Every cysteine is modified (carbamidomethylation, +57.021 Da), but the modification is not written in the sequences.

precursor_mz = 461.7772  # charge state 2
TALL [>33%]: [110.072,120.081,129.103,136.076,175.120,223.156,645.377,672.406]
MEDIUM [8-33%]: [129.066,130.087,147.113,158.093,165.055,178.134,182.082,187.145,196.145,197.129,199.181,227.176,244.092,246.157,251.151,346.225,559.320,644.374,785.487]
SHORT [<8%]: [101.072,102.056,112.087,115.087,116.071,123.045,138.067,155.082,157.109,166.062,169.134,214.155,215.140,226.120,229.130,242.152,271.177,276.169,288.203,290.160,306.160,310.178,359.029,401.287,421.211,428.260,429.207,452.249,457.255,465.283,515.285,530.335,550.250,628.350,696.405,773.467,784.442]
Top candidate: HLLIAEAR 99%
PTMs: none
Precursor mass error: +0.3 ppm
Backbone bonds with an ion: 5 of 7
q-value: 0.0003
Stretches of unproven order: I4-E6
Fragment matches: y1 at 175.120, y2 at 246.157, y5 at 559.320, y6 at 672.406, y7 at 785.487, b2 at 251.151, y1-H2O at 157.109, y1-NH3 at 158.093, y2-NH3 at 229.130, y4-NH3 at 429.207, b3-H2O at 346.225, a2 at 223.156, imm(E) at 102.056, imm(H) at 110.072, imm(R-NH3) at 112.087

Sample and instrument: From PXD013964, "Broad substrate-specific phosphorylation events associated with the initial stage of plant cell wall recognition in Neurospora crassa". The biological material was derived from Neurospora crassa. The sample: strain: FGSC 2489; genotype: wild type; medium: Vogel's salts, pre-grown on 2% sucrose; treatment: cellobiose; dose: 0.5%; time: 2 minute. Cleavage enzyme: trypsin. Recorded on Q Exactive.